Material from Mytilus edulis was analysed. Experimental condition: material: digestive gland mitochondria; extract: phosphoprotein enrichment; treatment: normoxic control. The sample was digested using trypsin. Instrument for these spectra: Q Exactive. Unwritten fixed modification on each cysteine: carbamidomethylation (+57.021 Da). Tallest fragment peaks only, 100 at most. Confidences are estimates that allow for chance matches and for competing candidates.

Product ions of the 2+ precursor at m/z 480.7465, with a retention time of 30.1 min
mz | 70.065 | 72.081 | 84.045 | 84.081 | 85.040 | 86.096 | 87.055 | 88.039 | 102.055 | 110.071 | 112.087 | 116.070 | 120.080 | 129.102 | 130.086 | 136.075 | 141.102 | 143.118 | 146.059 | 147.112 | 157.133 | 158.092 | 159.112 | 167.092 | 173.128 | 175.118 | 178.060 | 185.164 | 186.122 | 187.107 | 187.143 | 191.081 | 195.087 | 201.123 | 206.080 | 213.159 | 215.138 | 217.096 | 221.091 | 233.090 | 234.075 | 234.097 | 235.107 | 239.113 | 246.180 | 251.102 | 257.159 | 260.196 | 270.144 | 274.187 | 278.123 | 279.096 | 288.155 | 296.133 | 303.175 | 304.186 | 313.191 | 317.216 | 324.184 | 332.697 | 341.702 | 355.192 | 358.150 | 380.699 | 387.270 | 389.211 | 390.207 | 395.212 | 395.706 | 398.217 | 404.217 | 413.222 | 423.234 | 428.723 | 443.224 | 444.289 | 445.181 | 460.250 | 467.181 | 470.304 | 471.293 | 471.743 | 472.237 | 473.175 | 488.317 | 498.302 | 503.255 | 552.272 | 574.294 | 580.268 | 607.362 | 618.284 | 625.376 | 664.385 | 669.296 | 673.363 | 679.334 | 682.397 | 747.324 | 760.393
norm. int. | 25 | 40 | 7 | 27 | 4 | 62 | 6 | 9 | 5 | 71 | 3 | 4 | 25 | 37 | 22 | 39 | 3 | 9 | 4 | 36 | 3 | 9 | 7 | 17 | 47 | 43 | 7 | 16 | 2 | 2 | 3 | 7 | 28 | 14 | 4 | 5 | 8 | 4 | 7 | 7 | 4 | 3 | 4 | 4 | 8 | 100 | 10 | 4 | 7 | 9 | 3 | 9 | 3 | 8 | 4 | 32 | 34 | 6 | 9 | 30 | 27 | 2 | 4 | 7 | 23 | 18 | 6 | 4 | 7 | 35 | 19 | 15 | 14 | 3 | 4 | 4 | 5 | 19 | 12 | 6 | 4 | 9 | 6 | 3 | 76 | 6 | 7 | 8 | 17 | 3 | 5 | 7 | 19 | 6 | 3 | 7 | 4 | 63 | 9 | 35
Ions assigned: a2 (251.102), y4 (488.317), imm. H (110.071), y6 (682.397), imm. L/I (86.096), y1 (175.118), imm. V (72.081), imm. Y (136.075), y5²⁺ (313.191), y5-H2O²⁺ (304.186), y6-H2O²⁺ (332.697), int(GH) (195.087), y6²⁺ (341.702), y3 (387.270), y5 (625.376), int(GH-CO) (167.092), int(IV-CO) (185.164), y7²⁺ (423.234), y2-NH3 (257.159), y2 (274.187), parent-H2O²⁺ (471.743), b2 (279.096), a1 (88.039), y1-NH3 (158.092), int(GHT) (296.133), int(TI) (215.138), int(YG) (221.091), y6-H2O (664.385), y4-H2O (470.304), parent-NH3²⁺ (472.237), int(IV) (213.159), a4 (445.181), y5-H2O (607.362), int(YGH) (358.150), int(HT) (239.113), y4-NH3 (471.293), b6-H2O (669.296), int(TI-CO) (187.143), b4 (473.175), imm. R-NH3 (112.087), int(GHT-H2O) (278.123)
Leading candidate: DYGHTIVR
Probability: 99%
Also possible: n/a
Error: -4.2 ppm
Matched intensity: 58%
Protein match: Leucine-rich repeat-containing protein 59 (MEDL_29533, A0A8S3SCM0)
Species: Mytilus edulis